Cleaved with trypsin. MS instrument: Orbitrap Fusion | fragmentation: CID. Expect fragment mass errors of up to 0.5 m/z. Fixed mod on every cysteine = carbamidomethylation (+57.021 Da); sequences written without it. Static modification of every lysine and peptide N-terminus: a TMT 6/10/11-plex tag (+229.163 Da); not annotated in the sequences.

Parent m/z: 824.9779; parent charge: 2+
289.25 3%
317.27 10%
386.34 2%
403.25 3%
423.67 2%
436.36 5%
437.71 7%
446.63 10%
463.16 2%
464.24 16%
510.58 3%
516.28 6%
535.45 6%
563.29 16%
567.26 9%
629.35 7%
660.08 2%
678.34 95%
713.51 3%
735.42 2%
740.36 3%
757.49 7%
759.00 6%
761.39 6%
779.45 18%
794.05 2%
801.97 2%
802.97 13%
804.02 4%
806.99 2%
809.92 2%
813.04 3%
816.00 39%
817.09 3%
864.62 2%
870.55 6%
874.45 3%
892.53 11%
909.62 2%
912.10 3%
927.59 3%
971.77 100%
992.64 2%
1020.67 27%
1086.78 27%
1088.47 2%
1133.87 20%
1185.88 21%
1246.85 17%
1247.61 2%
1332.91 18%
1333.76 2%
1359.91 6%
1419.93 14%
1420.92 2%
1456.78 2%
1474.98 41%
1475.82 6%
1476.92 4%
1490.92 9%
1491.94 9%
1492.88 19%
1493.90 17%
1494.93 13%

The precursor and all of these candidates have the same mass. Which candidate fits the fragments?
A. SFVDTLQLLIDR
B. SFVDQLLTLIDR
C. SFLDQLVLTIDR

Answer: A

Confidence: high
Ions assigned:
y8: 971.77
b4: 678.34
b11: 1474.98
prec-H2O 2+: 816.00
b7: 1020.67
y9: 1086.78
y10: 1185.88
b8: 1133.87
b5: 779.45
y11: 1332.91
b9: 1246.85
b3: 563.29
b2: 464.24
b6: 892.53
b1: 317.27
y6: 757.49
y5: 629.35
y4: 516.28
y7: 870.55
b5-H2O: 761.39
b10: 1359.91
b11 isotope: 1475.82
a3: 535.45
a2: 436.36
b6-H2O: 874.45
a1: 289.25
y3: 403.25
y11 isotope: 1333.76
y3-NH3: 386.34
b11-H2O: 1456.78